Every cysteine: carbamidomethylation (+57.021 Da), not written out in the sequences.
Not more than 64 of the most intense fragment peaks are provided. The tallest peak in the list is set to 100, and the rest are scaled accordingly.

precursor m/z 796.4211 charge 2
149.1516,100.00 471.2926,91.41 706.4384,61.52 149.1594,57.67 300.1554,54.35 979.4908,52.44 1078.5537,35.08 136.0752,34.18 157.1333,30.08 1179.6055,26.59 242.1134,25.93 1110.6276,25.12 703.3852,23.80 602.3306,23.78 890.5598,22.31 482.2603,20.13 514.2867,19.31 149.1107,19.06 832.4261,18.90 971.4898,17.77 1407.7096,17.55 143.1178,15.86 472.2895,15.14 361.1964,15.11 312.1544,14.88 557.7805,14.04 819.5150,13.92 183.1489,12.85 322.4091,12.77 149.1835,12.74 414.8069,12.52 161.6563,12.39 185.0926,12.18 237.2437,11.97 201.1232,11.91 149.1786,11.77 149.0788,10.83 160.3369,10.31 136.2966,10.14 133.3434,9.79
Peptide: AIDLTVFETMPNLK
Estimated confidence: high
Modifications: none; Precursor mass error: -3.2 ppm; Matched intensity: 39%; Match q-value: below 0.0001; Protein's organism: Homo sapiens; Order taken from the database: A1-I2, P11-K14
Matched peaks: 157.1333 = a2 | 300.1554 = b3 | 471.2926 = y4 | 514.2867 = b5 | 602.3306 = y5 | 703.3852 = y6 | 832.4261 = y7 | 979.4908 = y8 | 1078.5537 = y9 | 1179.6055 = y10 | 1407.7096 = y12

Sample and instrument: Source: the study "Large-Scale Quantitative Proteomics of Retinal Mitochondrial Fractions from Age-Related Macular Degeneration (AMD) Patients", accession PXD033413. The sample is from Homo sapiens. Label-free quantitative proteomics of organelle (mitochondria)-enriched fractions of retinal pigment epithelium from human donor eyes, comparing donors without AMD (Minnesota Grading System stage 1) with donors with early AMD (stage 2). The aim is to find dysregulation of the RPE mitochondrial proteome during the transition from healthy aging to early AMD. Conditions of this sample: material: retinal pigment epithelium, organelle-enriched fraction; clinical group: early AMD (Minnesota Grading System stage 2). The digestion used trypsin. Analysis was carried out on Orbitrap Fusion Lumos.